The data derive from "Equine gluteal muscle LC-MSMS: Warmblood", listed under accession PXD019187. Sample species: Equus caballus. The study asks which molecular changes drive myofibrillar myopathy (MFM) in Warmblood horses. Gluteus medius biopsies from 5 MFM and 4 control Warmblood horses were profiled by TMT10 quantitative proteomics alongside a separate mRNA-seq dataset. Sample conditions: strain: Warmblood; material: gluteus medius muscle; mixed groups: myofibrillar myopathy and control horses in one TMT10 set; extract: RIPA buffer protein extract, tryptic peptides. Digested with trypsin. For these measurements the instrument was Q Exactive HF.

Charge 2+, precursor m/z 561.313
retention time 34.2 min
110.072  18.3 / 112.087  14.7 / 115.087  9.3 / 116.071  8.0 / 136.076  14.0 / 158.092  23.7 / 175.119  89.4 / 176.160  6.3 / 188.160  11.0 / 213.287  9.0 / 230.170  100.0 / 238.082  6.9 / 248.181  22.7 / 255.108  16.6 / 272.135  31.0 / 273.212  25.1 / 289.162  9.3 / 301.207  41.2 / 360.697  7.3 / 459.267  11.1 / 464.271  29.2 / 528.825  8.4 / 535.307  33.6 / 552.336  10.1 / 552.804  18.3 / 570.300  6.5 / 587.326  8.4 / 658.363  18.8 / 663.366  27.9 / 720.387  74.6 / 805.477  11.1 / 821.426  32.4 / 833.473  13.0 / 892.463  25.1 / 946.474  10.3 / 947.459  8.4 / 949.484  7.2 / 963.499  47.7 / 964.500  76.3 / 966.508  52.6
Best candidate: [+229.1629]-AYAQGINR (high)
Modified residues: a TMT 6/10/11-plex tag on the N-terminus
Theoretical neutral mass: 1120.6192 Da
Bond coverage: 7 of 7
Protein match: Citrate synthase (CS, F6XMS1)
Protein positions: 184-191
Protein's organism: Equus caballus
Order not shown by the fragments: none
Peak assignments: [(112.087, "Imm-R-NH3"), (136.076, "Imm-Y"), (158.092, "y1-NH3"), (175.119, "y1"), (230.170, "intact tag"), (272.135, "y2-NH3"), (273.212, "a1"), (289.162, "y2"), (301.207, "b1"), (459.267, "y4"), (464.271, "b2"), (535.307, "b3"), (552.804, "prec-NH3^2"), (570.300, "y5-NH3"), (587.326, "y5"), (658.363, "y6"), (663.366, "b4"), (720.387, "b5"), (805.477, "a6"), (821.426, "y7"), (833.473, "b6")]